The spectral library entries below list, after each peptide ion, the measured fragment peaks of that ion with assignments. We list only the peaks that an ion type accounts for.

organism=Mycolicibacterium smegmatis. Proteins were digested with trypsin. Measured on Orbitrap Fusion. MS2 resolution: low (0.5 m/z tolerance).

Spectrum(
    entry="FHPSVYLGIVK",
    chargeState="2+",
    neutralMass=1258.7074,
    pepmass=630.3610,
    peaks=[(129.10, 28, "y1-H2O"), (136.00, 23, "Y immonium"), (147.10, 8, "y1"), (229.17, 7, "y2-NH3"), (246.16, 10, "y2"), (257.17, 36, "a2"), (285.17, 100, "b2"), (416.27, 15, "y4"), (529.34, 9, "y5"), (873.39, 7, "a8"), (975.59, 41, "y9"), (976.58, 31, "y9 13C")]
)
Posterior probability: 99%

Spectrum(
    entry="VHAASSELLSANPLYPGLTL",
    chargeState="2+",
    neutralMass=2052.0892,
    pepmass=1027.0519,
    peaks=[(215.14, 11, "y2-H2O"), (233.05, 6, "y2"), (237.21, 8, "b2"), (308.15, 10, "b3"), (351.15, 35, "a4"), (379.15, 7, "b4"), (403.12, 9, "y4"), (482.35, 12, "y5-H2O"), (500.35, 100, "y5"), (501.28, 28, "y5 13C"), (533.91, 9, "b11^2"), (639.48, 10, "b13^2"), (663.31, 17, "y6"), (767.42, 7, "a8"), (795.48, 24, "b8"), (796.47, 9, "b8 13C"), (908.55, 29, "b9"), (909.43, 12, "b9 13C"), (995.47, 6, "b10"), (1066.58, 11, "b11"), (1067.51, 7, "b11 13C"), (1162.70, 4, "b12-H2O"), (1180.62, 22, "b12"), (1390.73, 9, "b14"), (1391.62, 5, "b14 13C")]
)
Posterior probability: 99%